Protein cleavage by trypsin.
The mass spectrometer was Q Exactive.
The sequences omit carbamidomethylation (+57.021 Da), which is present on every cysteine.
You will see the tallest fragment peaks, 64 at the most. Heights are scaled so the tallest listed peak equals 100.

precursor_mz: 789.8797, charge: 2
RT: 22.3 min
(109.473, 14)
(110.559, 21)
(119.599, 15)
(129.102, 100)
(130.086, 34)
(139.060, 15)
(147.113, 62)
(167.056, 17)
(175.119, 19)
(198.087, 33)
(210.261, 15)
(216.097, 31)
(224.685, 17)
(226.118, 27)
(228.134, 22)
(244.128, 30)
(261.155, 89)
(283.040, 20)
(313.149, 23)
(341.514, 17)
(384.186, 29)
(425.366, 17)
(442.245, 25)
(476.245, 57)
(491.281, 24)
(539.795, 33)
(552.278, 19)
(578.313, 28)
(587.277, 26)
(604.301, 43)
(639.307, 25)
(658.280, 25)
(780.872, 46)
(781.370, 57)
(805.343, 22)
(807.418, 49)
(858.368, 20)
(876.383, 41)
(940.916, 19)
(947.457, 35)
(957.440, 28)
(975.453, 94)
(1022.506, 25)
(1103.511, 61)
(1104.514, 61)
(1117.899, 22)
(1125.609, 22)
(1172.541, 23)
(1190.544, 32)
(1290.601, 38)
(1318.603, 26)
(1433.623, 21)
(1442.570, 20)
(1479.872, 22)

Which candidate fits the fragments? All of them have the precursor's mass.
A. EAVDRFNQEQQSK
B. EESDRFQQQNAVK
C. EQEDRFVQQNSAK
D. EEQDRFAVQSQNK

Option D, EEQDRFAVQSQNK. b and y ions matched to peaks: 1 for A, 1 for B, 3 for C and 11 for D.

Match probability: 0.99
Peak annotations: 129.10 = y1-H2O, 130.09 = y1-NH3, 147.11 = y1, 198.09 = internal QS-H2O, 216.10 = internal QS, 228.13 = internal VQ, 244.13 = y2-NH3, 261.16 = y2, 476.25 = y4, 587.28 = y5-NH3, 604.30 = y5, 658.28 = b5, 780.87 = precursor-H2O++, 781.37 = precursor-NH3++, 805.34 = b6, 858.37 = b7-H2O, 876.38 = b7, 947.46 = a8, 957.44 = b8-H2O, 975.45 = b8, 1103.51 = b9, 1104.51 = b9 iso1, 1172.54 = b10-H2O, 1190.54 = b10, 1290.60 = a11, 1318.60 = b11